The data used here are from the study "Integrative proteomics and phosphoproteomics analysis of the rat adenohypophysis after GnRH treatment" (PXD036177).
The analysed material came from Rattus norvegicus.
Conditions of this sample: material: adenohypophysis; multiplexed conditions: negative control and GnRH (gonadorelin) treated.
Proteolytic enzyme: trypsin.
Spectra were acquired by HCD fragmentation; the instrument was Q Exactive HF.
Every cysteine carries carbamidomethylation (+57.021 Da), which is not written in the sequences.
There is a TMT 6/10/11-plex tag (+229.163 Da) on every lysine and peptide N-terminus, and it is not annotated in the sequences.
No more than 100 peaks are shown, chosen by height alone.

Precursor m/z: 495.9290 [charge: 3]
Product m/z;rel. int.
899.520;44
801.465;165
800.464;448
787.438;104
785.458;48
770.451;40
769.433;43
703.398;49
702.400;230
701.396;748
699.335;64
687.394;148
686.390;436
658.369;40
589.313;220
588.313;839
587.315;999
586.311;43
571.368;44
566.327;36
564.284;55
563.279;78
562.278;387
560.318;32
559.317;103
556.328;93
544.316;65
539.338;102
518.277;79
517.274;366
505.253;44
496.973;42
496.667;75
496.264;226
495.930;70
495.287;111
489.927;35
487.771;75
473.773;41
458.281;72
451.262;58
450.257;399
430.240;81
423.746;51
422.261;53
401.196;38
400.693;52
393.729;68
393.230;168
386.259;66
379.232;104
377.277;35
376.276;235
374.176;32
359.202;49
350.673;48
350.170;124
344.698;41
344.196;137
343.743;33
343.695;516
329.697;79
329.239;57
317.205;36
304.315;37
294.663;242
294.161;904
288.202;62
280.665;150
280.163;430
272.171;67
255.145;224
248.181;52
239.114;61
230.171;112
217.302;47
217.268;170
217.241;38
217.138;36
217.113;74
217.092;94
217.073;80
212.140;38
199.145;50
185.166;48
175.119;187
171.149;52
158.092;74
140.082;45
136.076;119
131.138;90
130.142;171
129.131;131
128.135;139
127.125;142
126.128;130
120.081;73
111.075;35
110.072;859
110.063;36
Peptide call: VELDTHGCGLR [near certain]
Modified residues: only the fixed ones | Calculated mass: 1484.7609 Da | Explained intensity: 27% | Bond coverage: 9 of 10 | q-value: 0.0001 | Measured neutral mass: 1484.765 Da
Assignments:
- imm(H), 110.072
- b4, 686.390
- y5, 562.278
- y1, 175.119
- reporter ion, 130.142
- b4 iso1, 687.394
- reporter ion, 127.125
- reporter ion, 128.135
- reporter ion, 129.131
- reporter ion, 126.128
- y6^2+, 350.170
- whole tag, 230.171
- b5, 787.438
- reporter ion, 131.138
- y5 iso1, 563.279
- y1-17, 158.092
- b2, 458.281
- precursor^3+, 495.930
- y6, 699.335
- y2, 288.202
- b1, 329.239
- y5 iso2, 564.284
- y7^2+, 400.693
- y6^2+ iso1, 350.673
- b3, 571.368
- y4, 505.253
- b5-18, 769.433
- y7^2+ iso1, 401.196
- imm(H) iso1, 111.075
- precursor-18^3+, 489.927
Another precursor seems to contribute: GYHVVLASASPR (3+, m/z 495.95): y2 272.171, y3 359.202, y4 430.240, b2 450.257, y5 517.274, b3 587.315, y6 588.313, y7 701.396, y8 800.464